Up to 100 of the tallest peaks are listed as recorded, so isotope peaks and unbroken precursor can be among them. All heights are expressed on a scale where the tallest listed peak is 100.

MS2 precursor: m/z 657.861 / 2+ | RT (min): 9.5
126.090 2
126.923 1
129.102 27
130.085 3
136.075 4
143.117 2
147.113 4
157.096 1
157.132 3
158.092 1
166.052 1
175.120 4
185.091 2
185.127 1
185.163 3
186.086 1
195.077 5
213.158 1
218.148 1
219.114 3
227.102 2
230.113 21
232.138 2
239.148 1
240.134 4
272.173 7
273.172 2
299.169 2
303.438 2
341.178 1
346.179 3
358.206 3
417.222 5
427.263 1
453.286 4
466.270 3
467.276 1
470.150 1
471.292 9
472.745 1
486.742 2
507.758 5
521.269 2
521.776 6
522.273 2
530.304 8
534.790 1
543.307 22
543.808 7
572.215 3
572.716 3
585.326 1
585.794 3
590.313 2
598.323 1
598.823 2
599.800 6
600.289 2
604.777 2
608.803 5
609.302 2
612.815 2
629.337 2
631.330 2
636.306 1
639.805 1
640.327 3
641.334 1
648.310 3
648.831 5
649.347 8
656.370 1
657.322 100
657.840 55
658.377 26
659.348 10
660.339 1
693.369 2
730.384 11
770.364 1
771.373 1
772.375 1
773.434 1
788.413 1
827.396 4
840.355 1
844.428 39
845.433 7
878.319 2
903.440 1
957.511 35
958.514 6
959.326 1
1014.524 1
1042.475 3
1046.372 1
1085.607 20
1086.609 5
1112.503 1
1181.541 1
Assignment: TQKLNAELANGR - almost certain
Chemical formula: C54H95N19O19
Calculated mass: 1313.7052 Da
Explained intensity: 39%
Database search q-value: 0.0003
Order not shown by the fragments: T1-Q2, A6-E7
Matched peaks: y1 (175.120), y2 (232.138), y3 (346.179), y4 (417.222), y5 (530.304), y7 (730.384), y8 (844.428), y9 (957.511), y10 (1085.607), y10(2+) (543.307), b2 (230.113), b3 (358.206), b4 (471.292), y1-NH3 (158.092), y8-NH3 (827.396), y10-NH3(2+) (534.790), y11-NH3(2+) (598.823), b3-NH3 (341.178), b4-H2O (453.286), prec-NH3(2+) (649.347), int LA-CO (157.132), int LA (185.127), int NA (186.086), int LNA (299.169), int KLNA (427.263), y10(2+) isotope (543.808), y8 isotope (845.433), y9 isotope (958.514), y10 isotope (1086.609)

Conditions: Proteolysis: trypsin. Peptide fragmentation: HCD.